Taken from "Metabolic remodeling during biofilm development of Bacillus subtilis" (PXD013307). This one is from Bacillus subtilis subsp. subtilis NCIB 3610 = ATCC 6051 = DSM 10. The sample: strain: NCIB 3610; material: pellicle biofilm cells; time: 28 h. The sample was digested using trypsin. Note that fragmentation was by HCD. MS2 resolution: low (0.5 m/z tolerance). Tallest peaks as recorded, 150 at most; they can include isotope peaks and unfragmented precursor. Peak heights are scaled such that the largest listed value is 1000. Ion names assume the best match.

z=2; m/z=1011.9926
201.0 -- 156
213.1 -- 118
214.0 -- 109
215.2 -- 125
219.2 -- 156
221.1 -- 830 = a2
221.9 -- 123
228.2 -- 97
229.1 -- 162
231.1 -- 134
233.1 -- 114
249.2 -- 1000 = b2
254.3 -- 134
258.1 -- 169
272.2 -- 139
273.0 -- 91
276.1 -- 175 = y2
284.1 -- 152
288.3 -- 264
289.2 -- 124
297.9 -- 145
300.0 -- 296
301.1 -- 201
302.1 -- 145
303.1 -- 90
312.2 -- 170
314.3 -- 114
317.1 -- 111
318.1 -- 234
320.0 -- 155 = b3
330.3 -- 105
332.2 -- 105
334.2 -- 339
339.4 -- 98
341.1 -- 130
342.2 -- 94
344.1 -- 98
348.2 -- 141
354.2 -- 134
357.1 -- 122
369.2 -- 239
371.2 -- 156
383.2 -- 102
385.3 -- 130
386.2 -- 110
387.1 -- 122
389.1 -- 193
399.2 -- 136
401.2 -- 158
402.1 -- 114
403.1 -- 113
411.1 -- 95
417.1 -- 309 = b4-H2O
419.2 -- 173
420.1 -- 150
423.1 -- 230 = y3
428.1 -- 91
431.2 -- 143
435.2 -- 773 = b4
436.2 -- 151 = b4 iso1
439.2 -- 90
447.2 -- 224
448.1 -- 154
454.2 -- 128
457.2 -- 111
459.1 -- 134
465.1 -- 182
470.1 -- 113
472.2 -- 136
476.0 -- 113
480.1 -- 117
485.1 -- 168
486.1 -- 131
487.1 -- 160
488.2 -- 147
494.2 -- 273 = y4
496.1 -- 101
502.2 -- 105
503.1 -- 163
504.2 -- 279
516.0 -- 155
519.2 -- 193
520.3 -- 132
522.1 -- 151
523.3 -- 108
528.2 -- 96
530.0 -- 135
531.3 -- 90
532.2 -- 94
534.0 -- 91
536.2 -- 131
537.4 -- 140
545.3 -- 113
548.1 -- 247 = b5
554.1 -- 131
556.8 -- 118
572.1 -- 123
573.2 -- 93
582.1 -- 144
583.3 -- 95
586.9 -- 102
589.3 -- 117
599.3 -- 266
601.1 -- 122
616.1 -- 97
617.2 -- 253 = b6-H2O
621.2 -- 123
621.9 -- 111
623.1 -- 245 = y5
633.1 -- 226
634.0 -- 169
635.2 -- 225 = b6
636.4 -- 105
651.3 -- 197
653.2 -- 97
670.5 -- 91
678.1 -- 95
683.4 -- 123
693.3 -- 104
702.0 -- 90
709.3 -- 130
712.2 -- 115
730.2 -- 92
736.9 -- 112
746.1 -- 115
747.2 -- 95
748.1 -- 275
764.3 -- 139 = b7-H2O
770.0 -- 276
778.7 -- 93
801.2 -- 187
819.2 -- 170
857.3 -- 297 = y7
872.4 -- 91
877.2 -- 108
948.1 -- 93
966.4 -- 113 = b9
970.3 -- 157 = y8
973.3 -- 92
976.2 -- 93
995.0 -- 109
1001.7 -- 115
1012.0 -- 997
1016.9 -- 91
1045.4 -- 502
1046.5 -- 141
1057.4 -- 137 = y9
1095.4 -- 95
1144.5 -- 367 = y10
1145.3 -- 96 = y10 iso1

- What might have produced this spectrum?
  1) TFADLSFPSSLSFEAFEK (high, 99%)

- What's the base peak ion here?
  m/z 249.2: b2, the first 2 residues (TF), charge 1+.

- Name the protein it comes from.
  Antilisterial bacteriocin subtilosin biosynthesis protein AlbE (albE, P71007), residues 96 to 113.

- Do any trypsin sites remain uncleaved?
  There are none.